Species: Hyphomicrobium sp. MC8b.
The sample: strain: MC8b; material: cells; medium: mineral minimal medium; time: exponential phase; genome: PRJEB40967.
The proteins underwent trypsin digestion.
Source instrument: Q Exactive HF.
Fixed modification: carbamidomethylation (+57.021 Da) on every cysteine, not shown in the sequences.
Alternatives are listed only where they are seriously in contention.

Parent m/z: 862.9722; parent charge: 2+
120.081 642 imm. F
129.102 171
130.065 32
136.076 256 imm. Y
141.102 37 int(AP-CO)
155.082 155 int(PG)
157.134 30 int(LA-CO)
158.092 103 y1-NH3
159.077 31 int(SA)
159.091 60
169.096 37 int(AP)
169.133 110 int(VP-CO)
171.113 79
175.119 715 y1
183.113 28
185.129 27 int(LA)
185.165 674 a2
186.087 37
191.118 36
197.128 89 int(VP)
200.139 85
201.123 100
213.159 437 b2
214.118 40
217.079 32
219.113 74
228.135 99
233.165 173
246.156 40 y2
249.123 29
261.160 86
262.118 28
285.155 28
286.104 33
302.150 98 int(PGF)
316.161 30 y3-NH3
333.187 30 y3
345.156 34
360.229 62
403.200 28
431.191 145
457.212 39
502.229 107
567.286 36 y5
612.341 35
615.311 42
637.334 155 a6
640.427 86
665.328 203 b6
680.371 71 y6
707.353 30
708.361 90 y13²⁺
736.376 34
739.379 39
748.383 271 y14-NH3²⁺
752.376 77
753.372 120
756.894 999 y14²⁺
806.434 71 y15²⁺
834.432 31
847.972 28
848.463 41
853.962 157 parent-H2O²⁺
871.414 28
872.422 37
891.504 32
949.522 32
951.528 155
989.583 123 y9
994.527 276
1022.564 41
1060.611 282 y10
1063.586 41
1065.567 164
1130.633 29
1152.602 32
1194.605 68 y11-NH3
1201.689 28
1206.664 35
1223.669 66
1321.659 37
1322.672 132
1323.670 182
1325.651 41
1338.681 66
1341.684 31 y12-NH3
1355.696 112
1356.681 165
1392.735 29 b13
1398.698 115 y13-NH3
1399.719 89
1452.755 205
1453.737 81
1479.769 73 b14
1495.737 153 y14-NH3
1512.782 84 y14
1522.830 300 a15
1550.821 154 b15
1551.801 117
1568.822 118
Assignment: LVPGFEAPVLLAYSAR plus a sodium ion in place of a proton (+21.982 Da), site not determined 90%
From protein: Glutamine synthetase (SAMN04488557_1075, A0A1I7N2D0)
Precursor neutral mass: 1723.930 Da